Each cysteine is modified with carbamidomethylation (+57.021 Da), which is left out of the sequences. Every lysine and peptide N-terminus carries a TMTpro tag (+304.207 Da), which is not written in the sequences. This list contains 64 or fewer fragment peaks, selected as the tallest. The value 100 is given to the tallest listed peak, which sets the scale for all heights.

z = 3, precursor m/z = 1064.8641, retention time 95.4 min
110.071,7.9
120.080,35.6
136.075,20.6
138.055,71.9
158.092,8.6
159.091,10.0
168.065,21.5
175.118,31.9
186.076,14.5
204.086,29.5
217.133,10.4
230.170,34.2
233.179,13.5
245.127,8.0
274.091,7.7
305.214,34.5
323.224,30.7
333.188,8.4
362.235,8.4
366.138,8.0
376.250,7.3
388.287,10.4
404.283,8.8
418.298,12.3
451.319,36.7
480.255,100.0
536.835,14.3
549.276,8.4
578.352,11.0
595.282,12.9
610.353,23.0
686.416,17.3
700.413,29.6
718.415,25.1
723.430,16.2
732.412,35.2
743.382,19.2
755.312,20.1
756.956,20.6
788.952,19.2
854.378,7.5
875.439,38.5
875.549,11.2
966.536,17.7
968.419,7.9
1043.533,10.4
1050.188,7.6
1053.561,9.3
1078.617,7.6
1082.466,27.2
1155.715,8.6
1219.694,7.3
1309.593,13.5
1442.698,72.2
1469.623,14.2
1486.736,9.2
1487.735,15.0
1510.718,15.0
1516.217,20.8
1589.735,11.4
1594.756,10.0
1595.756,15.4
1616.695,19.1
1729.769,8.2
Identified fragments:
175.118: y1
333.188: y3
480.255: y4
595.282: y5
755.312: y6
854.378: y7
968.419: y8
1082.466: y9
1309.593: y11
1469.623: y12
1616.695: y13
1729.769: y14
536.835: b4^2
1219.694: b5
610.353: b5^2
732.412: b7^2
788.952: b8^2
158.092: y1-17
245.127: y2-17
1043.533: precursor-64^3
120.080: imm. F
305.214: intact tag
Top hit: KFSTM(+15.99)PFLFCNINNVCN(+0.98)FASR
Confidence: 99%
Elemental formula: C130[13C]14H220N32[15N]4O39S3
Calculated monoisotopic mass: 3191.5852 Da
Precursor error: -4.6 ppm
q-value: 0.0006
From protein: Collagen alpha-1(IV) chain (COL4A1, P02462)
Measured neutral mass: 3191.570 Da
Order not shown by the fragments: K1-T4, P6-F7, N11-I12, A19-S20

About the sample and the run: The sample comes from Homo sapiens. Digestion enzyme: trypsin. Instrument = Orbitrap Exploris 480; fragmentation = HCD.